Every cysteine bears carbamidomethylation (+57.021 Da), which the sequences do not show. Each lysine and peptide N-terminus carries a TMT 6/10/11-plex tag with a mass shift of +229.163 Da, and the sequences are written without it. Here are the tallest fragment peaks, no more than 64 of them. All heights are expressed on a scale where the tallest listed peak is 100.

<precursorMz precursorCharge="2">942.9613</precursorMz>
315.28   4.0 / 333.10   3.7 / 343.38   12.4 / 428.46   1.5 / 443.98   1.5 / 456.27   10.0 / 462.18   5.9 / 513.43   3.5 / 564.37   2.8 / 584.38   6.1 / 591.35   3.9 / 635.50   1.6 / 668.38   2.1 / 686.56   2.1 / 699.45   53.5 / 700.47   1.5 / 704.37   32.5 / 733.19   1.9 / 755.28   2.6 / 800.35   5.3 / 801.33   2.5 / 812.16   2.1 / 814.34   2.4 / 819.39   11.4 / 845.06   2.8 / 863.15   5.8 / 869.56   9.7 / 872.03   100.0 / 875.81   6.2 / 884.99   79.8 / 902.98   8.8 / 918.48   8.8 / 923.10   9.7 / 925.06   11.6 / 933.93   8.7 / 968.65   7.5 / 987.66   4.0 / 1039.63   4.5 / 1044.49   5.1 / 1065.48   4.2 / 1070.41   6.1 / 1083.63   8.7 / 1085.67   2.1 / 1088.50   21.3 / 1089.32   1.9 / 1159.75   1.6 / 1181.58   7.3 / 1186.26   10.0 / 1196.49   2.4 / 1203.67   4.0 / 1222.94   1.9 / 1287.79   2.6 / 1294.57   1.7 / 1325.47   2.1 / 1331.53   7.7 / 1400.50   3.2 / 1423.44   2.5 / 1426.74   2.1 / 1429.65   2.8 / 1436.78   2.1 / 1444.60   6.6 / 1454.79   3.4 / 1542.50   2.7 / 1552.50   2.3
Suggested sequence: ILGADTS[+79.9663]VDLEETGR (98%)
PTMs: phosphorylation on S7
Precursor error: +0.0 ppm
Bond coverage: 12 of 14
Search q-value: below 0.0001
From protein: ATP synthase F(1) complex subunit alpha, mitochondrial (ATP5F1A, P25705)
Position in protein: 59-73
Observed mass: 1883.908 Da
Order not fixed by the main ion series: T13-R15
Peak annotations:
- y_3+ +TGR, 333.10
- y_4+ +E, 462.18
- y_5+ +E, 591.35
- y_6+ +L, 704.37
- y_7+ +D, 819.39
- y_8+ +V, 918.48
- y_13+, 1429.65
- b_1+ +I, 343.38
- b_2+ +L, 456.27
- b_3+ +G, 513.43
- b_4+ +A, 584.38
- b_5+ +D, 699.45
- b_6+ +T, 800.35
- b_9+ +S[+79.9663]VD, 1181.58
- b_10+ +L, 1294.57
- y_10-H3PO4+, 1088.50
- y_11-H3PO4+, 1203.67
- y_13-H3PO4+, 1331.53
- y_14-H3PO4+, 1444.60
- b_7-H3PO4+, 869.56
- b_8-H3PO4+, 968.65
- b_9-H3PO4+, 1083.63
- b_12-H3PO4+, 1454.79
- prec-H2O++, 933.93
- b_5+ isotope, 700.47
- y_10-H3PO4+ isotope, 1089.32

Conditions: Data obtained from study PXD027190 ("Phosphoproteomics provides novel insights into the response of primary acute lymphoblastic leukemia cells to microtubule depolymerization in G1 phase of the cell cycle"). The sample was obtained from Homo sapiens. Proteins were digested with trypsin. MS instrument: Orbitrap Fusion Lumos. Fragments were measured at unit resolution, so match them within 0.5 m/z.